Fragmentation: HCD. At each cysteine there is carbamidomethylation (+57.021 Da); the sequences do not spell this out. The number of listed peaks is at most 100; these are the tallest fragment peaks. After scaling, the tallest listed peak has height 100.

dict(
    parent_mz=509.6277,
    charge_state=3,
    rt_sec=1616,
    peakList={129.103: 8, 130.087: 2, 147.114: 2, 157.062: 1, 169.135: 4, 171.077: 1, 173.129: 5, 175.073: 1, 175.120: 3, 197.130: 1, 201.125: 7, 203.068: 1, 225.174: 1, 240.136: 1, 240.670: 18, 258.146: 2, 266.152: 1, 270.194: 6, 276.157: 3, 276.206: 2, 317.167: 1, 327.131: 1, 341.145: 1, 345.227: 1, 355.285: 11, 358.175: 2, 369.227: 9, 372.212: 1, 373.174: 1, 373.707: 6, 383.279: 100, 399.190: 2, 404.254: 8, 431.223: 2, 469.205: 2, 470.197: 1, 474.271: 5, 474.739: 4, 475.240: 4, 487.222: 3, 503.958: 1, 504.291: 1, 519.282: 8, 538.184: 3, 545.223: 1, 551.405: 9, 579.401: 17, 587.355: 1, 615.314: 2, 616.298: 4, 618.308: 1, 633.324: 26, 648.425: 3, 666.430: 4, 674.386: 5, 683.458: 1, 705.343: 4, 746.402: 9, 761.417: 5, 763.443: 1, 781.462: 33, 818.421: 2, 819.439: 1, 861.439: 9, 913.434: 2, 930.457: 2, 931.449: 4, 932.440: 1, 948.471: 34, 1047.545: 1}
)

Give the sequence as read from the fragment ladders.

Given a precursor m/z of 509.6277 and a charge of 3+, the neutral mass equals 1525.861 Da.

y ions read from the C-terminal end; the starting point is water plus a proton (19.018):
y1 147.114: +128.096 = K
y2 276.157: +129.043 = E
y3 404.254: +128.097 = K
y4 519.282: +115.028 = D
y5 633.324: +114.042 = N
y6 746.402: +113.078 = L/I
y7 861.439: +115.037 = D
y8 948.471: +87.032 = S
y9 1047.545: +99.074 = V
End of the y ladder to MH+: 479.32 = an unassigned stretch

Start at 1.007 (a proton) and follow the b series from the N-terminus:
b2 270.194: +269.187 = a gap consistent with L/I + R
b3 383.279: +113.085 = L/I
b5 579.401: +196.122 = a gap consistent with P + V
b6 666.430: +87.029 = S
b7 781.462: +115.032 = D

Between the cleavages of b 383.279 and y 1047.545, by the precursor mass: 97.05 = P

That gives <gap 269.187>LPVSDLNDKEK; these steps do not settle the rest. Each L may be isoleucine.

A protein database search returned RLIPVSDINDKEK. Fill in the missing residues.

RL weighs 269.185, for the gap of 269.187.
Total: 1525.846 Da calculated, 1525.861 Da from the precursor.

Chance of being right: 0.99
Labelled peaks:
147.114: y1
276.157: y2
404.254: y3
519.282: y4
633.324: y5
317.167: y5 2+
746.402: y6
373.707: y6 2+
861.439: y7
431.223: y7 2+
948.471: y8
474.739: y8 2+
1047.545: y9
270.194: b2
383.279: b3
240.670: b4 2+
579.401: b5
666.430: b6
781.462: b7
129.103: y1-H2O
130.087: y1-NH3
258.146: y2-H2O
615.314: y5-H2O
616.298: y5-NH3
930.457: y8-H2O
931.449: y8-NH3
648.425: b6-H2O
355.285: a3
551.405: a5
169.135: int. PV-CO
175.073: int. SD-CO
197.130: int. PV
203.068: int. SD
358.175: int. NDK
373.174: int. DKE
399.190: int. PVSD
475.240: y8 2+ 13C